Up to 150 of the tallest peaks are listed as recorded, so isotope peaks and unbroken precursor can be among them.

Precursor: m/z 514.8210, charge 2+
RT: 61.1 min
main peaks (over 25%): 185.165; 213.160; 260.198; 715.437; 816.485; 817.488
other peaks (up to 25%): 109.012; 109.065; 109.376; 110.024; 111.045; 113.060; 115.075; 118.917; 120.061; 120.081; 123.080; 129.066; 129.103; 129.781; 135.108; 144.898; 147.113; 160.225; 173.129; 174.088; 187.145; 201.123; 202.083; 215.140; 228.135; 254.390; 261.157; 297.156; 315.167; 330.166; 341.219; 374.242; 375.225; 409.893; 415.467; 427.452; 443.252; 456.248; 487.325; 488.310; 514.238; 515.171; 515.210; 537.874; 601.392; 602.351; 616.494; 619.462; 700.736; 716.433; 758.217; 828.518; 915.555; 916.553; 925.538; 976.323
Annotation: 147.113 is y1 +K | 261.157 is y2 +N | 374.242 is y3 +L | 487.325 is y4 +I | 602.351 is y5 +D | 715.437 is y6 +I | 816.485 is y7 +T | 915.555 is y8 +V | 213.160 is b2 +IV | 129.103 is y1-H2O | 185.165 is a2 | 173.129 is VT-CO internal | 187.145 is TI-CO internal | 201.123 is VT internal | 215.140 is TI internal | 228.135 is LN internal | 330.166 is TID internal | 341.219 is ILN internal | 443.252 is TIDI internal | 456.248 is DILN internal | 817.488 is y7 13C | 916.553 is y8 13C
Sequences that fit:
1. IVTIDILNK [99%]
Mods: none
Calculated mass: 1027.6277 Da
Matched intensity: 56%
Cleavages seen: 8 of 8
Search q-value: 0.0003
Taxon: Plasmodium berghei
Precursor neutral mass: 1027.627 Da
Apparently also in the isolation window: NSLNILDIK, 2+, precursor 515.30. Ions: 202.083 is b2 | 260.198 is y2 | 315.167 is b3 | 375.225 is y3 | 488.310 is y4 | 601.392 is y5 | 828.518 is y7

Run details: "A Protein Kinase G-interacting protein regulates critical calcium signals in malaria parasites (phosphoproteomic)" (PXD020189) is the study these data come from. The sample derives from Plasmodium berghei ANKA. Recorded for this sample: strain: ANKA. The digest was prepared with trypsin. The experiment used Orbitrap Fusion Lumos as its mass spectrometer.